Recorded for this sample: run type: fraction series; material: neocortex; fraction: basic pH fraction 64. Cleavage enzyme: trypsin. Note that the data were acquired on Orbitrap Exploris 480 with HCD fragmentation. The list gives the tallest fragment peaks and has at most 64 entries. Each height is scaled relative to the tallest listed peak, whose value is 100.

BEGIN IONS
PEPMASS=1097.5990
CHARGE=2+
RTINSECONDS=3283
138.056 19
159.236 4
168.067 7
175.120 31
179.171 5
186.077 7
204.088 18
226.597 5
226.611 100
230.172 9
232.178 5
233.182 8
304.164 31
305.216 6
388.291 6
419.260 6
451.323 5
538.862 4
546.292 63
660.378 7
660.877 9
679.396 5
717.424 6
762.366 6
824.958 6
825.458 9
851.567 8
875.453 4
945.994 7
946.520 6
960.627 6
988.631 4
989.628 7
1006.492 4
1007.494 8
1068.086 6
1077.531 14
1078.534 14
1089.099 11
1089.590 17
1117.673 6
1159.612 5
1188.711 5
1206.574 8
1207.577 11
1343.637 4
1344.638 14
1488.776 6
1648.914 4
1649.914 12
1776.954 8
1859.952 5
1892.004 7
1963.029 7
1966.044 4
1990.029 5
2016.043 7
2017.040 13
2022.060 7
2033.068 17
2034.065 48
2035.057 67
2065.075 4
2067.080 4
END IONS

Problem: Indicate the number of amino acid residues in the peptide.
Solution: It contains 13 residues.

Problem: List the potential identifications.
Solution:
  [TMTpro]-NK[TMTpro]HEAMITDLEER (99%)

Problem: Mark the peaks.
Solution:
546.292 y(4)
304.164 y(2)
175.120 y(1)
1078.534 y(9) M+1
1077.531 y(9)
1207.577 y(10) M+1
825.458 b(9)^2 M+1
660.877 b(6)^2 M+1
1206.574 y(10)
851.567 b(2)
660.378 b(6)^2
1117.673 b(4)
960.627 a(3)
419.260 b(1)
305.216 tag ion
824.958 b(9)^2
762.366 y(6)
1188.711 b(5)
875.453 y(7)
1343.637 y(11)
1006.492 y(8)
1648.914 b(9)
988.631 b(3)

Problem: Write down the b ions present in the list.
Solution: b1, b2, b3, b4, b5, b6 and b9.

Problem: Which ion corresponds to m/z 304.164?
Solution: m/z 304.164 is identified as y(2), representing the last 2 residues (ER), charge 1+.

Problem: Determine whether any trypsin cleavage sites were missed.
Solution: It contains 1, located after K2.

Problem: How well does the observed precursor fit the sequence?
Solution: Theoretical m/z = 1097.5927, thus error = +5.7 ppm.